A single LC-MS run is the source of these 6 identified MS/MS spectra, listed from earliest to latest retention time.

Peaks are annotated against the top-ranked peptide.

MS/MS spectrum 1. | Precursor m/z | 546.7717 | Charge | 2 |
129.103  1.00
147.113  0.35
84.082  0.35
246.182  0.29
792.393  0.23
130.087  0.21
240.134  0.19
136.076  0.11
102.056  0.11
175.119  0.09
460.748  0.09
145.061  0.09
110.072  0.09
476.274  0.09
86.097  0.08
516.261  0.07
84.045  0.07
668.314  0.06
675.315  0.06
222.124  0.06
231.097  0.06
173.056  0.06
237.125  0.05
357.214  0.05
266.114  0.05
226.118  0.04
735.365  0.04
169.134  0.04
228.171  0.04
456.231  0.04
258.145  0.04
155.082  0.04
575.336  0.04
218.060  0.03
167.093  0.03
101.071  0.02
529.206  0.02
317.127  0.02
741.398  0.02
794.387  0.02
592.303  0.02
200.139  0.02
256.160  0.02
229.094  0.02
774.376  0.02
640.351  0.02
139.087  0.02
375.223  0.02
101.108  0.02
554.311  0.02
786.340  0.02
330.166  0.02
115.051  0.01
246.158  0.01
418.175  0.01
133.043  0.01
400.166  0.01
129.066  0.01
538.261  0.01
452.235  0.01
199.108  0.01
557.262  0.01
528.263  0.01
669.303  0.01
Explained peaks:
y1: 147.113
y2: 246.182
y3: 375.223
y4: 476.274
y5: 575.336
y6: 735.365
y7: 792.393
y8(2+): 460.748
b1: 173.056
y1-18: 129.103
y1-17: 130.087
y2-18: 228.171
y3-18: 357.214
y7-18: 774.376
y8-17(2+): 452.235
a1: 145.061
precursor-17(2+): 538.261
int. GC[+57.0215]V: 317.127
int. VTE: 330.166
int. GC[+57.0215]VT: 418.175
imm E-18: 84.045
imm K-17: 84.082
imm K: 101.108
imm E: 102.056
imm C(cam): 133.043
Proposed peptides:
#1 [+43.0058]-EKGC[+57.0215]VTEVK | very high
Precursor mass error: +0.7 ppm | Order taken from the database: none

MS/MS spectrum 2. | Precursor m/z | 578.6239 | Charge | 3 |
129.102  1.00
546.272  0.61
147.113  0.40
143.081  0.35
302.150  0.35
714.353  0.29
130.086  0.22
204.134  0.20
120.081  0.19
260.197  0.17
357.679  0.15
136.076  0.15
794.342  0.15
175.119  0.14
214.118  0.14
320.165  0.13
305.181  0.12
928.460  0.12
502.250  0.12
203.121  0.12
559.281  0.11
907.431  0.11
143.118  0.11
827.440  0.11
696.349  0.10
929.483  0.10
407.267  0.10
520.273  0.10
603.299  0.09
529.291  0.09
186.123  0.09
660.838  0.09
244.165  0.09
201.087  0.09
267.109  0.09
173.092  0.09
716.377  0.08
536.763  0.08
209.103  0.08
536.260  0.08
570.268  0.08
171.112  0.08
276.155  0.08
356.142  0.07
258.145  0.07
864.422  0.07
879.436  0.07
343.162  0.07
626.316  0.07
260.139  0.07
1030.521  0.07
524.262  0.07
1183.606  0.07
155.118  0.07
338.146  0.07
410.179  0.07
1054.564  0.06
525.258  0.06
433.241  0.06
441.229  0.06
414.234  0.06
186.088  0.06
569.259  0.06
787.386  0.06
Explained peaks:
y1: 147.113
y2: 204.134
y3: 305.181
y5: 433.241
y6: 520.273
y8: 714.353
y8(2+): 357.679
y9: 827.440
y11: 1054.564
y12: 1183.606
y13(2+): 660.838
y14(2+): 696.349
b1: 143.081
b2: 214.118
b3: 343.162
b7: 794.342
b8: 907.431
y1-18: 129.102
y1-17: 130.086
y7-18: 559.281
y16-18(2+): 787.386
b9-17(2+): 502.250
a2: 186.123
a8: 879.436
int. EAH: 338.146
Proposed peptides:
#1 [+43.0058]-VAEAHENIIHGSGATGK | very high
Precursor mass error: +0.4 ppm | Order taken from the database: H10-G11, G13-A14

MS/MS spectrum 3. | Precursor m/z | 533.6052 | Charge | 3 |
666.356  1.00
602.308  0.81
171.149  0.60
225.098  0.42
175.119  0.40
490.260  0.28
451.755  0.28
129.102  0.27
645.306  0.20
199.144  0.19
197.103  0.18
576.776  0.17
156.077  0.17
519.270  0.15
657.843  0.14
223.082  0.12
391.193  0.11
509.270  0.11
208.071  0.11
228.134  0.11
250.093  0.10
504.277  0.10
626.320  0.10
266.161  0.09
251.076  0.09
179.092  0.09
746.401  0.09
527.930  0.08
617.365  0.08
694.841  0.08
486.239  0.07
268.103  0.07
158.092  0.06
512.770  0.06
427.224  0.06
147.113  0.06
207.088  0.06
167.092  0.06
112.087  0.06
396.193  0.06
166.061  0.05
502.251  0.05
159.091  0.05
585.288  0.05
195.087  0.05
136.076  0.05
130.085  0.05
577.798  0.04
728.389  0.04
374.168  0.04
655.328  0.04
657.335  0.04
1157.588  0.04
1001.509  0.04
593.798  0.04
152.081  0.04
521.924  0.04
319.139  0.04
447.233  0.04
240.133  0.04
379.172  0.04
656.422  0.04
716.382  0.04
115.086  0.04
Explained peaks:
y1: 175.119
y3: 391.193
y4: 504.277
y5: 617.365
y6: 746.401
y7(2+): 451.755
y8(2+): 509.270
y9(2+): 602.308
y10(2+): 666.356
y11(3+): 490.260
b2: 268.103
y1-17: 158.092
y3-17: 374.168
y6-18: 728.389
y9-17(2+): 593.798
y10-17(2+): 657.843
b2-18: 250.093
b3-17: 379.172
precursor-17(3+): 527.930
int. HK: 266.161
imm R-17: 112.087
imm W: 159.091
Proposed peptides:
#1 [+43.0058]-SHKWDRELISER | very high
Precursor mass error: -1.5 ppm | Order taken from the database: S10-E11

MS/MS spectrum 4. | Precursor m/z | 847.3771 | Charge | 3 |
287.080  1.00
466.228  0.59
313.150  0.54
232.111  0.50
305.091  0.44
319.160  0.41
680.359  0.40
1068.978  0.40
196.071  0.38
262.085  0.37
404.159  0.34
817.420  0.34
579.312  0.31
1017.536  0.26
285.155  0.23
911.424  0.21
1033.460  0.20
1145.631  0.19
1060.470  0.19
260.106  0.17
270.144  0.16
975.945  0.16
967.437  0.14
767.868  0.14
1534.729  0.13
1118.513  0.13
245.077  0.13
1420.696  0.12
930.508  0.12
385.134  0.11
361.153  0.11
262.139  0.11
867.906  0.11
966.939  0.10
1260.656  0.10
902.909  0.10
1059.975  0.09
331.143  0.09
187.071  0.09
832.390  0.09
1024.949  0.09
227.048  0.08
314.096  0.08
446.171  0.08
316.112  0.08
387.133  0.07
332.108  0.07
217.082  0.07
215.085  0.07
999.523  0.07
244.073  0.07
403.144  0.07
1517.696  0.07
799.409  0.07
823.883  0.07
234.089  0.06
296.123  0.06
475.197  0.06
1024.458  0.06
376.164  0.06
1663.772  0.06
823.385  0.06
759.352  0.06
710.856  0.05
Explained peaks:
y2: 262.139
y3: 319.160
y4: 466.228
y5: 579.312
y6: 680.359
y7: 817.420
y8: 930.508
y9: 1017.536
y10: 1145.631
y11: 1260.656
y12: 1420.696
y13: 1534.729
y13(2+): 767.868
y14: 1663.772
y14(2+): 832.390
y15(2+): 867.906
y16(2+): 911.424
y17(2+): 975.945
y18(2+): 1033.460
y19(2+): 1068.978
y20(2+): 1118.513
b2: 305.091
b3: 404.159
b4: 475.197
y7-18: 799.409
y9-18: 999.523
y13-17: 1517.696
y13-17(2+): 759.352
y14-18(2+): 823.385
y14-17(2+): 823.883
y16-17(2+): 902.909
y17-18(2+): 966.939
y17-17(2+): 967.437
y18-18(2+): 1024.458
y18-17(2+): 1024.949
y19-18(2+): 1059.975
y19-17(2+): 1060.470
b2-18: 287.080
a3: 376.164
int. AD: 187.071
int. ES: 217.082
int. C[+57.0215]V-28: 232.111
int. DE: 245.077
int. C[+57.0215]V: 260.106
int. DES-18: 314.096
int. ADE: 316.112
int. C[+57.0215]VA: 331.143
int. DES: 332.108
int. ADES: 403.144
int. C[+57.0215]VAD: 446.171
Proposed peptides:
#1 [+43.0058]-TC[+57.0215]VADESAENC[+57.0215]DKSLHTLFGDK | high
Precursor mass error: +5.5 ppm | Order taken from the database: T1-C2, D21-K22

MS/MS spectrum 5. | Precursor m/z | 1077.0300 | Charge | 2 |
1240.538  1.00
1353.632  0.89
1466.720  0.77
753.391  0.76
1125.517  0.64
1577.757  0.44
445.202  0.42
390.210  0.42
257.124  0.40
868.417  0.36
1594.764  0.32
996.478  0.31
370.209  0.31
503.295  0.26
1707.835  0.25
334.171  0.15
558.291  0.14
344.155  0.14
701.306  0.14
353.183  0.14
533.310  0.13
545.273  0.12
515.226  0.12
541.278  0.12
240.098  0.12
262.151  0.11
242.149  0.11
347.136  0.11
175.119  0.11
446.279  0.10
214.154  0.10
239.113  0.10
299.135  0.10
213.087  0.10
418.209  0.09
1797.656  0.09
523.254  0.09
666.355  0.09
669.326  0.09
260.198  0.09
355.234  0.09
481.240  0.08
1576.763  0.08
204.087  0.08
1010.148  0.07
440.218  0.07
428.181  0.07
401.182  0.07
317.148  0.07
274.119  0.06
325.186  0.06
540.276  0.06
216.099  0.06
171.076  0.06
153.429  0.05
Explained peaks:
y1: 175.119
y2: 262.151
y3: 390.210
y4: 503.295
y5: 666.355
y6: 753.391
y7: 868.417
y8: 996.478
y9: 1125.517
y10: 1240.538
y11: 1353.632
y12: 1466.720
y13: 1594.764
y14: 1707.835
b3: 317.148
b4: 445.202
b5: 558.291
y13-18: 1576.763
y13-17: 1577.757
b2-18: 171.076
b3-18: 299.135
b4-17: 428.181
b5-18: 540.276
b6-17: 669.326
int. QL-28: 214.154
int. SQ: 216.099
int. QL: 242.149
int. QQ: 257.124
int. SQQ: 344.155
int. LQL: 355.234
int. QQL: 370.209
b5-18 iso1: 541.278
Proposed peptides:
#1 TSQQLQLIDEQDSYIQSR selected as M+1 | high
Order taken from the database: T1-Q3

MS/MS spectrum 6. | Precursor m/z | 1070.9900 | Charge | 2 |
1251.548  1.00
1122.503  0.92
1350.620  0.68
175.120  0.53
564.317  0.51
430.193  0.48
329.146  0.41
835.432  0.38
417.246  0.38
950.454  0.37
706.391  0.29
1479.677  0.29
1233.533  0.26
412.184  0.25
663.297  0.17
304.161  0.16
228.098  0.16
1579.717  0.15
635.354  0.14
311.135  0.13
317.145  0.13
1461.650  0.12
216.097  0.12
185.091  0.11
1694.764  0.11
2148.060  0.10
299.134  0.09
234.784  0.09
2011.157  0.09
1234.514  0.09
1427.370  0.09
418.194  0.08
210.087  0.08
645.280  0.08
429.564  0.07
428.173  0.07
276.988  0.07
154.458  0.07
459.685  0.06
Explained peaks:
y1: 175.120
y2: 304.161
y3: 417.246
y4: 564.317
y5: 635.354
y6: 706.391
y7: 835.432
y8: 950.454
y10: 1122.503
y11: 1251.548
y12: 1350.620
y14: 1579.717
b6: 663.297
y11-18: 1233.533
y11-17: 1234.514
y13-17: 1461.650
b2-18: 228.098
b3-18: 329.146
b4-18: 430.193
b6-18: 645.280
int. TN: 216.097
int. TTN-18: 299.134
int. TTN: 317.145
int. TTTN: 418.194
Proposed peptides:
#1 [+43.0058]-TTTTNTQVEGDDEAAFLER | very high
Precursor mass error: +4.6 ppm | Order taken from the database: T1-N5, G10-D11

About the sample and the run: Species sampled: Homo sapiens. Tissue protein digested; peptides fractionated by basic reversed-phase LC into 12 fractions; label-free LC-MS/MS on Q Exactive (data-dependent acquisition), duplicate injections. Experimental condition: material: lung tissue; clinical group: adjacent non-tumor lung; method: label-free LC-MS/MS, Q Exactive, basic reversed-phase fractionation; fraction: bRPLC fraction 09. The peptides result from digestion with trypsin. Method used for fragmentation: HCD.